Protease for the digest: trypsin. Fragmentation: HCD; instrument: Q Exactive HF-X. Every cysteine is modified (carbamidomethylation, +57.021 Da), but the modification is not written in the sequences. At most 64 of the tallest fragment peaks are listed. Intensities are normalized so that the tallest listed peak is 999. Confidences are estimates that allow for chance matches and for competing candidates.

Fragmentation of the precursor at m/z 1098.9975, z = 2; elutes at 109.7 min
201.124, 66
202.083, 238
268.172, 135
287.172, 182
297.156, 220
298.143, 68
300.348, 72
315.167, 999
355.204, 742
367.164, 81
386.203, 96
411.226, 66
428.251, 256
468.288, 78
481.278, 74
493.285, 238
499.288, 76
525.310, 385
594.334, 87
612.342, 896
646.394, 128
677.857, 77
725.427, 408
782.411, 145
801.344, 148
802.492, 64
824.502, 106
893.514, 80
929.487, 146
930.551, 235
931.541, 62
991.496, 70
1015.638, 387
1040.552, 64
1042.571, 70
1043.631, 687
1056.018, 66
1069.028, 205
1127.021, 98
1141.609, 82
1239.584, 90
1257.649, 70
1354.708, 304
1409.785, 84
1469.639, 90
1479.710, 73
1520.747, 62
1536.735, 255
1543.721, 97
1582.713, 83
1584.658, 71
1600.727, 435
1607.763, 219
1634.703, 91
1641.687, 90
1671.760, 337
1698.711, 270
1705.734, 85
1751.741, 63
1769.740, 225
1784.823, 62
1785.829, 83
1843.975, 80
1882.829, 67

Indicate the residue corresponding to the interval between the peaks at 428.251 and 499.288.
For a gap of 71.037, the match is alanine (A), with residue mass 71.037.

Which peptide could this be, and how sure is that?
NSLLAGGDDDTM(ox)S(ph)VISGISSR(+6)
Confidence: 99%

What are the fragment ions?
SL internal: 201.124
b2: 202.083
y2: 268.172
a3: 287.172
b3-H2O: 297.156
b3-NH3: 298.143
b3: 315.167
y3: 355.204
b4-NH3: 411.226
b4: 428.251
y4: 468.288
b5-H2O: 481.278
b5: 499.288
y5: 525.310
y6-H2O: 594.334
y6: 612.342
y7: 725.427
y8: 824.502
y9-H3PO4: 893.514
y9: 991.496
y10-H3PO4: 1040.552
y11-H3PO4: 1141.609
y11: 1239.584
y13: 1469.639
y14: 1584.658
y16-H3PO4: 1600.727
y16-CH4SO: 1634.703
y15: 1641.687
y17-H3PO4: 1671.760
y16: 1698.711
y17-CH4SO: 1705.734
y17-H2O: 1751.741
y17: 1769.740
y18: 1882.829

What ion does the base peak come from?
The identity of the m/z 315.167 peak is b3: the first 3 residues (NSL), charge 1+.

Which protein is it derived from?
Cohesin subunit SA-2 (STAG2, Q8N3U4), residues 1046 to 1066.